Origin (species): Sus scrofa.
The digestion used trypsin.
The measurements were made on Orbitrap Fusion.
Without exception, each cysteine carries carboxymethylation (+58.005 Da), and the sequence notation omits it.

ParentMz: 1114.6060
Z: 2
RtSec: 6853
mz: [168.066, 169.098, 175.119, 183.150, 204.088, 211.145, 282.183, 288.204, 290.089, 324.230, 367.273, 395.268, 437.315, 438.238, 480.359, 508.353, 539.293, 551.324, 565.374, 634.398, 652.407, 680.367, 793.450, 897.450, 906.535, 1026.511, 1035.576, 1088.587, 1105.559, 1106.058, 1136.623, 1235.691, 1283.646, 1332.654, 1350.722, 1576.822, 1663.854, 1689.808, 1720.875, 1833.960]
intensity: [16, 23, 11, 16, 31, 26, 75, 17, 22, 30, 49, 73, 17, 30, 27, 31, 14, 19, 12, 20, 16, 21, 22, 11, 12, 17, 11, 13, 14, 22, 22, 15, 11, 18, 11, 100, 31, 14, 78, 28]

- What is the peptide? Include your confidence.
  APIILGSPEDVTELLEIYQK - 0.99

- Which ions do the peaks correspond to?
  169.098,b2+
183.150,int PI-CO
211.145,int PI
282.183,b3+
324.230,int PII
367.273,a4+
395.268,b4+
437.315,int PIIL
438.238,y3+
480.359,a5+
508.353,b5+
551.324,y4+
565.374,b6+
634.398,b7-H2O+
652.407,b7+
680.367,y5+
793.450,y6+
906.535,y7+
1035.576,y8+
1136.623,y9+
1235.691,y10+
1350.722,y11+
1576.822,y13+
1663.854,y14+
1720.875,y15+
1833.960,y16+